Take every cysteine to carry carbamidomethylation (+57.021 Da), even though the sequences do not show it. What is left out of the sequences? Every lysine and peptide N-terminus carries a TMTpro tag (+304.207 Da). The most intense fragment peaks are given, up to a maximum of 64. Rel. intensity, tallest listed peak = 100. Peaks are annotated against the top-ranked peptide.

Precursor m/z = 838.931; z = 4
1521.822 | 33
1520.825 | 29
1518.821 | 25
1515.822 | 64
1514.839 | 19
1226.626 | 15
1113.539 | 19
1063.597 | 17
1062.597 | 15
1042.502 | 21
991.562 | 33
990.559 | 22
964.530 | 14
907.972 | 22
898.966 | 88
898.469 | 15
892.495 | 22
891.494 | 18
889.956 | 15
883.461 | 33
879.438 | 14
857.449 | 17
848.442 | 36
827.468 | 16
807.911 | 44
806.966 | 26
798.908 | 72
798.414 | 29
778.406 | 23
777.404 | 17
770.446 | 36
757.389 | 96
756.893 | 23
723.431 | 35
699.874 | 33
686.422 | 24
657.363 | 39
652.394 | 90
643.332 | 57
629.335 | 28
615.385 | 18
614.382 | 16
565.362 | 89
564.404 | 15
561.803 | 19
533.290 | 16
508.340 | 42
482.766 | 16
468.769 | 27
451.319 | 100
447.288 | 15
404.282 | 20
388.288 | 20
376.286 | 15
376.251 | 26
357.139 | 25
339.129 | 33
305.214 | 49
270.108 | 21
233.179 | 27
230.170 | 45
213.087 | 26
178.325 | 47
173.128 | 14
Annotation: internal PD at 213.087; internal PDG at 270.108; cleaved tag at 305.214; internal SPDG at 357.139; y1 at 451.319; b6++ at 482.766; y2 at 508.340; b7++ at 533.290; b8++ at 561.803; y3 at 565.362; b9++ at 643.332; y4 at 652.394; b3 at 657.363; b10++ at 699.874; y5 at 723.431; b11++ at 757.389; b4 at 770.446; b12-H2O++ at 798.908; b12++ at 807.911; b5 at 827.468; b13-H2O++ at 848.442; b13++ at 857.449; y6 at 883.461; b14-H2O++ at 898.966; b14++ at 907.972; b6 at 964.530; b21-H2O++ at 1226.626
ID: TNHIGHTGYLN(+0.98)TVTVSPDGSLCASGGK (almost certain, 98%)
Chemical formula: C131[13C]14H232N36[15N]4O48S
Backbone bonds with an ion: 18 of 26
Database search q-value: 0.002
Order not shown by the fragments: T1-H3, V15-L21

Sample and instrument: Source species: Homo sapiens. Experimental condition: strain: SK-N-BE(2)C; material: cells; medium: DMEM with 10% fetal bovine serum; mixed conditions: Regorafenib vs DMSO vehicle, DHODH shRNA knockdown vs LacZ control; fraction: fraction 7. Cleaved with trypsin. For these measurements the instrument was Orbitrap Fusion Lumos and fragmentation was done by HCD.